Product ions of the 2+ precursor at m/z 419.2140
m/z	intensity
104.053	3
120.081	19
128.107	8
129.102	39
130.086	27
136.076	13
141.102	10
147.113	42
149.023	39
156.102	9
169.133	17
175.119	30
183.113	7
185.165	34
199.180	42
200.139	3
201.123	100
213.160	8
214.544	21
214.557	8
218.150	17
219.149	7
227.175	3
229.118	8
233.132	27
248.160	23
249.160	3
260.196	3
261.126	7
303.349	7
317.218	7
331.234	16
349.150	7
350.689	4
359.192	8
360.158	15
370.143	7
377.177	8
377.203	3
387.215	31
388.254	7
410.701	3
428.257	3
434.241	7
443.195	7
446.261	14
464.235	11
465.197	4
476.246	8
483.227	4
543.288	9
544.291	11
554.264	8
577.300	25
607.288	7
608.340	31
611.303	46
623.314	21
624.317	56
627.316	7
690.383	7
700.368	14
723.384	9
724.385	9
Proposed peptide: M(+15.99)LMDLAK
Match probability: 99%
Formula: C35H64N8O11S2; Intensity explained: 38%; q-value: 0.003; From protein: Methyl-accepting chemotaxis sensory transducer (NAMH_0537, B9L8J5); Protein positions: 358-364; Precursor neutral mass: 836.413 Da
Fragment ions:
201.123  y2-NH3+
147.113  y1+
129.102  y1-H2O+
387.215  precursor-CH4SO++
233.132  a2+
130.086  y1-NH3+
577.300  y5+
218.150  y2+
331.234  y3+
360.158  internal LMD
446.261  y4+
627.316  b6-CH4SO+
690.383  y6+
261.126  b2+
443.195  b4-CH4SO+
104.053  immonium M
200.139  y2-H2O+
410.701  precursor-NH3++

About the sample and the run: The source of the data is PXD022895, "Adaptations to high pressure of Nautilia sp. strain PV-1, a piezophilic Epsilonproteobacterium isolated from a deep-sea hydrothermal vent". The sample was taken from Nautilia sp. PV-1. Protein cleavage by trypsin. Run on Q Exactive HF.